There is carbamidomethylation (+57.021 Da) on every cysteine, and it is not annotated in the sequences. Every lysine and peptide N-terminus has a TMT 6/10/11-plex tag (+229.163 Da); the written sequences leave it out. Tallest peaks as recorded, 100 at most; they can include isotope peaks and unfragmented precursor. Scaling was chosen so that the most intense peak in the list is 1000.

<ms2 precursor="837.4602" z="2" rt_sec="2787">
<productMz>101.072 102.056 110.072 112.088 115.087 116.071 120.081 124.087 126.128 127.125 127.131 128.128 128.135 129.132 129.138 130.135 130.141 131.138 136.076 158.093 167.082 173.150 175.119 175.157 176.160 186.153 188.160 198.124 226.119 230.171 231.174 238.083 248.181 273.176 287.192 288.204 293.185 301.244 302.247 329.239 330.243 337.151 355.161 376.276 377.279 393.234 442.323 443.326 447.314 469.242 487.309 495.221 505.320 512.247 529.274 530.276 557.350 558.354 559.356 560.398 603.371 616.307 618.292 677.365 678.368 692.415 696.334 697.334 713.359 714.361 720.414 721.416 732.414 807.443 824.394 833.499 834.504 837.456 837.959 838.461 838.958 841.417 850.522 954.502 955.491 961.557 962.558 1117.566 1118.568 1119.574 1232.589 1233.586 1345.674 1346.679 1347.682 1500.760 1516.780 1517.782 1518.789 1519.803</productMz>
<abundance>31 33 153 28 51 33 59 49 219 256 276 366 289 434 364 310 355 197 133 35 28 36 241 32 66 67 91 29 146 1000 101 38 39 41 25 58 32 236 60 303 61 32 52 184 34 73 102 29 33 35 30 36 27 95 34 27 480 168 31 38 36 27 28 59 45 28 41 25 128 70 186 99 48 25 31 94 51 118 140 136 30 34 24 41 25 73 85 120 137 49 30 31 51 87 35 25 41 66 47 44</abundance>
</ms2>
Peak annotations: 175.119 is y(1) +R, 529.274 is y(4) +PQE, 616.307 is y(5) +S, 713.359 is y(6) +P, 841.417 is y(7) +Q, 954.502 is y(8) +I, 1117.566 is y(9) +Y, 1232.589 is y(10) +D, 1345.674 is y(11) +L, 329.239 is b(1) +V, 442.323 is b(2) +L, 557.350 is b(3) +D, 720.414 is b(4) +Y, 833.499 is b(5) +I, 961.557 is b(6) +Q, 158.093 is y(1)-NH3, 512.247 is y(4)-NH3, 696.334 is y(6)-NH3, 824.394 is y(7)-NH3, 469.242 is y(8)-NH3++, 301.244 is a(1), 692.415 is a(4), 837.456 is p++, 198.124 is int. QP-CO, 226.119 is int. QP, 337.151 is int. PQE-H2O, 355.161 is int. PQE, 101.072 is immonium Q, 102.056 is immonium E, 112.088 is immonium R-NH3, 136.076 is immonium Y, 230.171 is tag ion, 126.128 is reporter ion, 127.125 is reporter ion, 127.131 is reporter ion, 128.128 is reporter ion, 128.135 is reporter ion, 129.132 is reporter ion, 129.138 is reporter ion, 130.135 is reporter ion, 130.141 is reporter ion, 131.138 is reporter ion, 231.174 is tag ion isotope, 302.247 is a(1) isotope, 330.243 is b(1) isotope, 443.326 is b(2) isotope, 558.354 is b(3) isotope, 559.356 is b(3) 2nd isotope, 697.334 is y(6)-NH3 isotope, 714.361 is y(6) isotope, 721.416 is b(4) isotope, 834.504 is b(5) isotope, 837.959 is p++ isotope, 838.461 is p++ 2nd isotope, 838.958 is p++ 3rd isotope, 962.558 is b(6) isotope, 1118.568 is y(9) isotope, 1119.574 is y(9) 2nd isotope, 1233.586 is y(10) isotope
Putative IDs:
* VLDYIQPSPQER (almost certain, 99%)
PTMs: only the fixed ones
Error: +4.3 ppm
Matched intensity: 81%
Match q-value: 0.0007
Residues the ladder does not order: P9-E11

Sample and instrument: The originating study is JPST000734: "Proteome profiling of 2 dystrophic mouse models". This sample is of Mus musculus origin. Conditions of this sample: strain: C57BL/6 background; material: tibialis anterior muscle; health: mixed: healthy and Duchenne muscular dystrophy models; multiplexed genotypes: wild type, mdx, mdx52 (3 mice each); fraction: IEF fraction 39. Proteins were digested with trypsin. The instrument was Q Exactive, and the fragmentation method was HCD.